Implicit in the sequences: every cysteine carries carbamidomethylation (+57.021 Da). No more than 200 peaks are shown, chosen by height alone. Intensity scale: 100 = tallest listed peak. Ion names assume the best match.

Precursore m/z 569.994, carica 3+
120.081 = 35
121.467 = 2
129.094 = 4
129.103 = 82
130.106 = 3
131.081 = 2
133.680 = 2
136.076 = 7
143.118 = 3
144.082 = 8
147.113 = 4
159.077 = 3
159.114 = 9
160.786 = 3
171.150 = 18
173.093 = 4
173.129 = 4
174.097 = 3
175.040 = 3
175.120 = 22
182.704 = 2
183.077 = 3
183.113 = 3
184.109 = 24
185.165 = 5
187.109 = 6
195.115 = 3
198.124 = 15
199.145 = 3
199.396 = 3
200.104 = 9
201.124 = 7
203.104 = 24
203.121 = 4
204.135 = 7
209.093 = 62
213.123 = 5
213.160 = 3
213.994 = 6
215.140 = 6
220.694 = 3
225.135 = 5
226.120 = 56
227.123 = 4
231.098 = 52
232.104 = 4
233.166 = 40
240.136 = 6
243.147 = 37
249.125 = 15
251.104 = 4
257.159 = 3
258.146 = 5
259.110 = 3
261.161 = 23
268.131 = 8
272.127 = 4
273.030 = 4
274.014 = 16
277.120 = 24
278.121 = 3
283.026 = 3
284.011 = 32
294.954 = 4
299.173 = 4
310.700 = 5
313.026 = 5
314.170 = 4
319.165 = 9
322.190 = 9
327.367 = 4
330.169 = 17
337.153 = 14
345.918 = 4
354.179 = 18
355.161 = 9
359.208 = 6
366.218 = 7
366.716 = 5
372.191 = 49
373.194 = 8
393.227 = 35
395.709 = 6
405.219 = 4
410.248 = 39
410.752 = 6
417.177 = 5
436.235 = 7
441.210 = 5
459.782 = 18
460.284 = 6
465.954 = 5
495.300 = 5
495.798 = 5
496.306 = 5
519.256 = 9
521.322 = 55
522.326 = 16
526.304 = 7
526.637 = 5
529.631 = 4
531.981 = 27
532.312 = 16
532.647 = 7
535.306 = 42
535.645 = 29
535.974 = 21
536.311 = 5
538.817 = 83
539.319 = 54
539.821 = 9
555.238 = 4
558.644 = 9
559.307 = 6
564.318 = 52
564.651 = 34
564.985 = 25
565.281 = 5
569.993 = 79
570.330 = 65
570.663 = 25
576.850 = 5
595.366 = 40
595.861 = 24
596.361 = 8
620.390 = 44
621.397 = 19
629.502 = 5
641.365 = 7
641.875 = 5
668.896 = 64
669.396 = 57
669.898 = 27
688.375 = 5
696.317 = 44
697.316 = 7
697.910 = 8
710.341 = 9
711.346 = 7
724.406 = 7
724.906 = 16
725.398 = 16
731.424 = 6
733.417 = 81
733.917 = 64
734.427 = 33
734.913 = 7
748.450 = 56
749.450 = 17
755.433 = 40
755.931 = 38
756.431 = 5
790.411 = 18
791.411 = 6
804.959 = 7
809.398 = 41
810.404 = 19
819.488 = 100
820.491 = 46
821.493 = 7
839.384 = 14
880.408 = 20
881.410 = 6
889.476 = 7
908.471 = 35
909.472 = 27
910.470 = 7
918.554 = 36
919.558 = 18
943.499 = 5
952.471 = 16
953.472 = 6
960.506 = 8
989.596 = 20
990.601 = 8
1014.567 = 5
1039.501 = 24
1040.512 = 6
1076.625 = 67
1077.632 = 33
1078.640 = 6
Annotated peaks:
175.12 → y(1)
322.19 → y(2)
393.23 → y(3)
521.32 → y(4)
261.16 → y(4)++
620.39 → y(5)
310.70 → y(5)++
748.45 → y(6)
819.49 → y(7)
410.25 → y(7)++
918.55 → y(8)
459.78 → y(8)++
989.60 → y(9)
495.30 → y(9)++
1076.63 → y(10)
538.82 → y(10)++
595.37 → y(11)++
668.90 → y(12)++
733.42 → y(13)++
531.98 → y(14)+++
243.15 → b(2)
372.19 → b(3)
519.26 → b(4)
790.41 → b(7)
395.71 → b(7)++
889.48 → b(8)
960.51 → b(9)
731.42 → y(6)-NH3
366.22 → y(6)-NH3++
724.41 → y(13)-H2O++
724.91 → y(13)-NH3++
225.14 → b(2)-H2O
226.12 → b(2)-NH3
354.18 → b(3)-H2O
355.16 → b(3)-NH3
436.24 → b(8)-H2O++
943.50 → b(9)-NH3
564.32 → precursor-NH3+++
569.99 → precursor+++
131.08 → int. SA-CO
159.08 → int. SA
173.13 → int. IS-CO
183.11 → int. IS-H2O
200.10 → int. AQ
201.12 → int. IS
240.14 → int. KE-H2O
249.13 → int. EF-CO
258.15 → int. KE
259.11 → int. EF-H2O
277.12 → int. EF
299.17 → int. VAQ
120.08 → imm(F)
227.12 → b(2)-NH3 M+1
278.12 → int. EF M+1
373.19 → b(3) M+1
410.75 → y(7)++ M+1
460.28 → y(8)++ M+1
495.80 → y(9)++ M+1
522.33 → y(4) M+1
532.31 → y(14)+++ M+1
532.65 → y(14)+++ M+2
539.32 → y(10)++ M+1
539.82 → y(10)++ M+2
564.65 → precursor-NH3+++ M+1
564.99 → precursor-NH3+++ M+2
570.33 → precursor+++ M+1
570.66 → precursor+++ M+2
621.40 → y(5) M+1
669.40 → y(12)++ M+1
669.90 → y(12)++ M+2
733.92 → y(13)++ M+1
749.45 → y(6) M+1
791.41 → b(7) M+1
820.49 → y(7) M+1
821.49 → y(7) M+2
919.56 → y(8) M+1
990.60 → y(9) M+1
1077.63 → y(10) M+1
1078.64 → y(10) M+2
Peptide matches: {"NKEFISAVAQVKAFR": "99%"}
Mods: none | Formula: C78H126N22O21 | Theoretical neutral mass: 1706.9468 Da | Intensity explained: 61% | Source protein: Protein furry homolog-like (FRYL, O94915) | Residues: 2914-2928 | Precursor neutral mass: 1706.960 Da | Residues the ladder does not order: none

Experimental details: Derived from Homo sapiens. The peptides result from digestion with trypsin. Spectra were acquired by HCD fragmentation.